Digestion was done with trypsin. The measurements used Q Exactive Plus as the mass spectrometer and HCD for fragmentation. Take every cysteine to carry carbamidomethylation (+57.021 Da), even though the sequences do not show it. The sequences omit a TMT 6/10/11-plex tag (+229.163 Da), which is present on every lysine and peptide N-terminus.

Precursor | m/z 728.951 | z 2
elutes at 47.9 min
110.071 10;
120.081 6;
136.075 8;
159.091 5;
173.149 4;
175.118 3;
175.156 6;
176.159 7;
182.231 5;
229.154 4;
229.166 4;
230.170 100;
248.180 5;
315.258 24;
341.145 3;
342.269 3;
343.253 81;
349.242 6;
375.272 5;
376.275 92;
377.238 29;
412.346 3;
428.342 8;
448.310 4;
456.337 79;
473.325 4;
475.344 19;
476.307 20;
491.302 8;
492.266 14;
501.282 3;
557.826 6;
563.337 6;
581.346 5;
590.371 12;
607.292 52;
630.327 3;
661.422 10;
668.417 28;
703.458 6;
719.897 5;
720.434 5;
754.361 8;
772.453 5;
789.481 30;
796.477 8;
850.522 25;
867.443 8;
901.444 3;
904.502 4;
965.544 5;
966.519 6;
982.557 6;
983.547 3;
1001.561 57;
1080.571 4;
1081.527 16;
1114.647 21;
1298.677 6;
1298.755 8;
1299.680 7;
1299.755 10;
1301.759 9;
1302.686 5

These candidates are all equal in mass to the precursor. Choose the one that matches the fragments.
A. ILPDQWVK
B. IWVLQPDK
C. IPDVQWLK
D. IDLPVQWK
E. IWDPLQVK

Answer A: ILPDQWVK.

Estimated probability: 0.99
Annotated peaks: W immonium (159.091), intact tag (230.170), a_1 (315.258), PDQ internal (341.145), b_1 (343.253), y_1 (376.275), a_2 (428.342), b_2 (456.337), y_2 (475.344), y_6 2+ (501.282), y_7 2+ (557.826), y_3 (661.422), b_4 (668.417), precursor-NH3 2+ (720.434), y_4-NH3 (772.453), y_4 (789.481), b_5 (796.477), y_5 (904.502), b_6 (982.557), y_6-H2O (983.547), y_6 (1001.561), y_7 (1114.647)